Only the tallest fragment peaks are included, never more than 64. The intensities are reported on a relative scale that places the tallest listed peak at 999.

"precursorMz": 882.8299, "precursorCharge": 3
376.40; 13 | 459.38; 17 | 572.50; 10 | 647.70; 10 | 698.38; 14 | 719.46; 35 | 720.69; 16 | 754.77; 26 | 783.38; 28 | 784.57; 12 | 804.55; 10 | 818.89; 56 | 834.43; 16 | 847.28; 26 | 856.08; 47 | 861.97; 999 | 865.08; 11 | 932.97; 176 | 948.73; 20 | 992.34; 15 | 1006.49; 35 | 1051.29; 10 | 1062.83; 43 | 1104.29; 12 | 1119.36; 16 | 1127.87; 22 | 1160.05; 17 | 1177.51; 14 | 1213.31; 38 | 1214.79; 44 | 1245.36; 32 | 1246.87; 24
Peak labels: 783.38 = y4; 754.77 = b11^2+; 818.89 = b12^2+ +Q; 932.97 = b14^2+ +LD; 1006.49 = b15^2+ +F; 1062.83 = b16^2+ +L; 784.57 = y4 isotope
Likeliest peptide: [TMT6plex]-VQTERPQPQTLQLDFLM[Oxidation]K[TMT6plex]
Assignment confidence: confident, 99%
Modifications: a TMT 6/10/11-plex tag on the N-terminus, oxidation on M17 and a TMT 6/10/11-plex tag on K18
Monoisotopic mass: 2645.4617 Da
Share of listed intensity explained: 20%
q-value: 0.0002
Source protein: Dynactin subunit 6 (DCTN6, O00399)
Protein positions: 152-169
Order taken from the database: V1-L11, L13-D14, M17-K18

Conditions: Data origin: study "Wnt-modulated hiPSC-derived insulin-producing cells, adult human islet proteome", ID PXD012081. The sample derives from Homo sapiens. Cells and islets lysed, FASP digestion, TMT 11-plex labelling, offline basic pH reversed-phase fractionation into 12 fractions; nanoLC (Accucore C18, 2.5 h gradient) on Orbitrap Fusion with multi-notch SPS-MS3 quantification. Recorded for this sample: run type: fraction series; material: hiPSC-derived pancreatic endocrine cells and adult pancreatic islets (mixed in TMT pool); extract: basic pH reversed-phase peptide fraction. Proteins were subjected to digestion with trypsin. Peptides were fragmented with CID and the spectra were recorded on Orbitrap Fusion. Expect fragment mass errors of up to 0.5 m/z.